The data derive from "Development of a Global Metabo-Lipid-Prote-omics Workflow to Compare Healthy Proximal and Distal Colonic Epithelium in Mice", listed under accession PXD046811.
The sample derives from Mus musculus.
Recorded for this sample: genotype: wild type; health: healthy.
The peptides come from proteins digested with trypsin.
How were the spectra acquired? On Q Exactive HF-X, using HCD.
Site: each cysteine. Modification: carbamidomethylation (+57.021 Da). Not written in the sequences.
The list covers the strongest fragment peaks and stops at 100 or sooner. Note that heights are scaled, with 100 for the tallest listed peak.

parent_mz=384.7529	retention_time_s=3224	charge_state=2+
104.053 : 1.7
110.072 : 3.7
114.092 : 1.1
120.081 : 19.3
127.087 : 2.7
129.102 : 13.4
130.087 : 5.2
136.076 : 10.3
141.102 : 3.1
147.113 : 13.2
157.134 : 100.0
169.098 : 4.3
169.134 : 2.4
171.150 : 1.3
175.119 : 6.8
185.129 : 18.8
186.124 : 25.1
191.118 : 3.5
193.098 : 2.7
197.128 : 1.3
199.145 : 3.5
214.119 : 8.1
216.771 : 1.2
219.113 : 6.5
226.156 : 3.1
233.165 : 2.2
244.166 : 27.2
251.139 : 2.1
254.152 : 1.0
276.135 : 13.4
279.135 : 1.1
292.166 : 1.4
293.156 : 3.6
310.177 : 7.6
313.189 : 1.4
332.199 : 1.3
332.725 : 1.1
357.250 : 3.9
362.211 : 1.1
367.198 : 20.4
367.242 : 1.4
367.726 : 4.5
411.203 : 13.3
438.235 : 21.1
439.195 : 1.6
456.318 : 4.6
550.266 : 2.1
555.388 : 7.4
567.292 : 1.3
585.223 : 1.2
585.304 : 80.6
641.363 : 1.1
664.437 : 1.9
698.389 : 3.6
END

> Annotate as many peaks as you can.
y1+ 147.113
y2+ 244.166
y3+ 357.250
y4+ 456.318
y5+ 555.388
b2+ 214.119
b3+ 313.189
y1-H2O+ 129.102
y1-NH3+ 130.087
y2-H2O+ 226.156
a2+ 186.124

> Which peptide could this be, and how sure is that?
- NVVVIPK 99%

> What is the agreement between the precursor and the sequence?
The theoretical m/z is 384.7525, which gives an error of +0.9 ppm.

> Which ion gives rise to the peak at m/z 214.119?
m/z 214.119 is identified as b2+, representing the first 2 residues (NV), charge 1+.

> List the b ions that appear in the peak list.
b2 and b3.